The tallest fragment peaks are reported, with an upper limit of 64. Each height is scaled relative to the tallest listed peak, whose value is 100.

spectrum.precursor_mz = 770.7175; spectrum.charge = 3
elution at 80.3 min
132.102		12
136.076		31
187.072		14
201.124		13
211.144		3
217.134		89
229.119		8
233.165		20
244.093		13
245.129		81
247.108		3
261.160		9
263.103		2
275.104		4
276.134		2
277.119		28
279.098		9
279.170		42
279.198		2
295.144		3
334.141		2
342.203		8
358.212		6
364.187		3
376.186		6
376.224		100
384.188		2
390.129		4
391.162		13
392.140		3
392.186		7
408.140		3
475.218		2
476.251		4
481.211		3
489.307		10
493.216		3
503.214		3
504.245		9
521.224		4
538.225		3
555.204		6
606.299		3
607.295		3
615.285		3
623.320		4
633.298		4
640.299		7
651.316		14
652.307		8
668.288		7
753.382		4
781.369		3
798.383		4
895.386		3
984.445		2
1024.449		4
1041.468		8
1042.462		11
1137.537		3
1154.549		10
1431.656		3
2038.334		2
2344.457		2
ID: LFDQFFGEGLFEYDLLPFL
Certainty: 99%
Next best: none found
Modifications: none
Molecular formula: C116H156N20O30
Precursor mass error: +0.5 ppm
Bond coverage: 12 of 18
Protein match: Alpha-crystallin A chain (CRYAA, P02489)
Organism: Homo sapiens
Observed mass: 2309.131 Da
Termini: one end was not made by the enzyme
Interpreted peaks:
y3: 376.224
PF-CO internal: 217.134
PF internal: 245.129
y2: 279.170
imm. Y: 136.076
FE internal: 277.119
a2: 233.165
b5: 651.316
GE internal: 187.072
FDQ internal: 391.162
DQ internal: 244.093
DL-CO internal: 201.124
y1: 132.102
b10: 1154.549
y4: 489.307
b2: 261.160
YD internal: 279.098
b4: 504.245
DL internal: 229.119
DLL internal: 342.203
b9: 1041.468
y3-H2O: 358.212
b3: 376.186
b6: 798.383
b5-H2O: 633.298
a5: 623.320
EYDL internal: 521.224
a4: 476.251
b9-NH3: 1024.449
EYD-H2O internal: 390.129
FDQF internal: 538.225
FF internal: 295.144
LP internal: 211.144
EYD internal: 408.140
FFGE internal: 481.211
FD internal: 263.103
QF internal: 276.134
b8: 984.445
FGE internal: 334.141

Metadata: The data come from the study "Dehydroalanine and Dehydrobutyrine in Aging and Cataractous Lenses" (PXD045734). The sample was sourced from Homo sapiens. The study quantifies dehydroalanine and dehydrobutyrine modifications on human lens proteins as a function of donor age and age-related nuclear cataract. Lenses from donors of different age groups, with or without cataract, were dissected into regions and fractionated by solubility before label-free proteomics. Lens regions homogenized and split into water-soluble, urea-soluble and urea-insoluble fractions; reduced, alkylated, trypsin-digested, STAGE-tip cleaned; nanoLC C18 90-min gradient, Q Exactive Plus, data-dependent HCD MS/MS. The protease here was trypsin. MS/MS fragmentation: HCD.